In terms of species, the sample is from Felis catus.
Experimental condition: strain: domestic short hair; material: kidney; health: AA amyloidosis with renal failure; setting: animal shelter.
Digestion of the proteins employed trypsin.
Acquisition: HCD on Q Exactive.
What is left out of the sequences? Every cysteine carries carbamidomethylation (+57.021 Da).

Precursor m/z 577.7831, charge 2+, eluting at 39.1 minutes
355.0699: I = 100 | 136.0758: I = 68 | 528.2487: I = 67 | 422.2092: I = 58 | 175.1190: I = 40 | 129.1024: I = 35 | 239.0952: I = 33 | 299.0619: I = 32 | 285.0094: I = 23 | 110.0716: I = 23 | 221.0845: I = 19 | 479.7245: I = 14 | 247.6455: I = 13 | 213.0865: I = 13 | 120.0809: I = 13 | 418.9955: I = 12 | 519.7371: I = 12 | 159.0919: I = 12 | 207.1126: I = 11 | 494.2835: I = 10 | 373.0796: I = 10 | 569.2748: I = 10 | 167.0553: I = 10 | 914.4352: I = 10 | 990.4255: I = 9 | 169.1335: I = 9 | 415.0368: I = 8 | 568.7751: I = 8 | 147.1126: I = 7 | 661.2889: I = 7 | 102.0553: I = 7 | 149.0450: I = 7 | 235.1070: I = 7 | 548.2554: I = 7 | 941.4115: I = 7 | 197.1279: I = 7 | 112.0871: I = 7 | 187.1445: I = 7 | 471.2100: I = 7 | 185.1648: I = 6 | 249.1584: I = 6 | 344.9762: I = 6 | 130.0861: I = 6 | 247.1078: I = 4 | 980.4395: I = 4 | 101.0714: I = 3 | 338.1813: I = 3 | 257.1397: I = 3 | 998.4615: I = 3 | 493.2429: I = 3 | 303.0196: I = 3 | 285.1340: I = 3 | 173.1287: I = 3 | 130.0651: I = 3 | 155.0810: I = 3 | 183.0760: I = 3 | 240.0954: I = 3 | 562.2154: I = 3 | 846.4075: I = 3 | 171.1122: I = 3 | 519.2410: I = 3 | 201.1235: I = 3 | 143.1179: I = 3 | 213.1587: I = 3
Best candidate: VPDFSDYRR (95%)
PTMs: none
Calculated monoisotopic mass: 1153.5516 Da
Precursor error: +0.0 ppm
Intensity explained: 45%
Cleavages seen: 5 of 8
Assignments:
- 136.0758: imm(Y)
- 528.2487: y8²⁺
- 422.2092: y6²⁺
- 175.1190: y1
- 479.7245: y7²⁺
- 213.0865: int. PD
- 120.0809: imm(F)
- 519.7371: y8-NH3²⁺
- 207.1126: int. FS-CO
- 494.2835: y3
- 569.2748: parent-NH3²⁺
- 169.1335: a2
- 568.7751: parent-H2O²⁺
- 661.2889: b6
- 235.1070: int. FS
- 941.4115: y7-NH3
- 197.1279: b2
- 112.0871: imm(R-NH3)
- 471.2100: y7-NH3²⁺
- 980.4395: b8
- 562.2154: int. PDFSD
- 519.2410: y8-H2O²⁺